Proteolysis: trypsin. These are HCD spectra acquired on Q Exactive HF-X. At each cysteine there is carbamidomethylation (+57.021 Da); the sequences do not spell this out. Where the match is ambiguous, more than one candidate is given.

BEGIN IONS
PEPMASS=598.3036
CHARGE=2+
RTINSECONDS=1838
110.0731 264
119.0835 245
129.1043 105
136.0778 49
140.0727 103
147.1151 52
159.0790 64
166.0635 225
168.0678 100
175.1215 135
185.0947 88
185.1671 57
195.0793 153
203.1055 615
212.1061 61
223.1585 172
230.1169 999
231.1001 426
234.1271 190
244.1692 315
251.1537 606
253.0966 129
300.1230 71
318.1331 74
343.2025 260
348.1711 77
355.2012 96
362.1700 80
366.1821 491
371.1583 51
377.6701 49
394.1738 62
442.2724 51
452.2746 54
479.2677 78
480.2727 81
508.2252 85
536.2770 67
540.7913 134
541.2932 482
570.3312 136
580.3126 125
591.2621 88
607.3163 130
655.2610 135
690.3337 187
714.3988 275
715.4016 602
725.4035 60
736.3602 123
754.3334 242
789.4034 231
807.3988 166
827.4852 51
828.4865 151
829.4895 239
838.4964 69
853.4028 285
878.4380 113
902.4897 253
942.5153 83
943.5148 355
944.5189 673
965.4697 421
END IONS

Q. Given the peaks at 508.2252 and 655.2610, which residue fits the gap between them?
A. Delta = 147.0358; match: methionine (M) with oxidation (residue mass 147.0354).

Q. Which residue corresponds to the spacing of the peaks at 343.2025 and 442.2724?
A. The distance between the peaks is 99.0699, which fits the residue mass of valine (V), 99.0684.

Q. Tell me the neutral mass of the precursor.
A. Neutral mass = 2 × (m/z − 1.00728) = 1194.593 Da.

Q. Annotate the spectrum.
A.
y1 175.1215
y4 508.2252
y5 655.2610
y6 754.3334
y6^2 377.6701
y7 853.4028
b2 230.1169
b3 343.2025
b4 442.2724
y5-64 591.2621
y6-64 690.3337
y7-64 789.4034
y8-64 902.4897
b2-18 212.1061

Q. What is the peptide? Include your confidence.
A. TQIVVM[Oxidation]GM[Oxidation]ER [0.99]
Likely co-fragmented peptide: TESAAEAYEPK (2+), giving y1 147.1151, b2 231.1001, y2 244.1692, b3 318.1331, y4 536.2770, y5 607.3163, y6 736.3602, y7 807.3988, y8 878.4380, y9 965.4697